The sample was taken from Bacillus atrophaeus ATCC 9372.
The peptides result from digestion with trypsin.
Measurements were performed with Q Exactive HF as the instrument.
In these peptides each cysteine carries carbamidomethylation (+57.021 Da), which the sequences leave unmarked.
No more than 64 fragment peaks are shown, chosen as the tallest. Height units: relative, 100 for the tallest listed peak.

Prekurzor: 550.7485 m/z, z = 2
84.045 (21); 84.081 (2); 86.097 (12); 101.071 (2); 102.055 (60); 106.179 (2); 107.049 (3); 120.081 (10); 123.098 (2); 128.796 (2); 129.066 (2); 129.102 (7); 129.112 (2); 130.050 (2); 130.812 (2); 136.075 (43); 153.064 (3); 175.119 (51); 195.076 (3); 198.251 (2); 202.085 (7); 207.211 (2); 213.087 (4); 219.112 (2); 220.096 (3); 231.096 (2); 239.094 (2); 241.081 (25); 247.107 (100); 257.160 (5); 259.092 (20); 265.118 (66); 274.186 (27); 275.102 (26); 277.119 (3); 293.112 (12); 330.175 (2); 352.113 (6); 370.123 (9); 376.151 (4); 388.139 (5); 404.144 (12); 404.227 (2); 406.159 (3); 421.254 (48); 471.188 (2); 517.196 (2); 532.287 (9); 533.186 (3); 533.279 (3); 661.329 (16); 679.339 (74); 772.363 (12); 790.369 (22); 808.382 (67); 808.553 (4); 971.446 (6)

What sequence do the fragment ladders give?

Precursor m/z 550.7485, charge 2+, neutral mass 1099.482 Da.

y-ion ladder, read starting at the C-terminus, from H2O plus a proton (19.018):
y1 175.119: +156.101 = R
y2 274.186: +99.067 = V
y3 421.254: +147.068 = F
y5 679.339: +258.085 = a mass that would fit E + E
y6 808.382: +129.043 = E
y7 971.446: +163.064 = Y
Beyond the last y ion, up to the whole peptide (MH+): 129.04 = E

From these steps alone: EYE[gap 258.085]FVR.

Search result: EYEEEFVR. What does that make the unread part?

The gap of 258.085 is EE, calculated 258.085.
The peptide's calculated mass is 1099.482 Da.

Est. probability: 0.99
Fragment assignments: y1 175.119, y2 274.186, y3 421.254, y5 679.339, y6 808.382, y7 971.446, b2 293.112, y2-NH3 257.160, y3-NH3 404.227, y4-H2O 532.287, y5-H2O 661.329, y6-H2O 790.369, b2-H2O 275.102, b3-H2O 404.144, b4-H2O 533.186, a1 102.055, a2 265.118, internal-EE-CO 231.096, internal-EE-H2O 241.081, internal-EE 259.092, internal-EF 277.119, internal-EEF 406.159, immonium E-H2O 84.045, immonium F 120.081, immonium R 129.112, immonium Y 136.075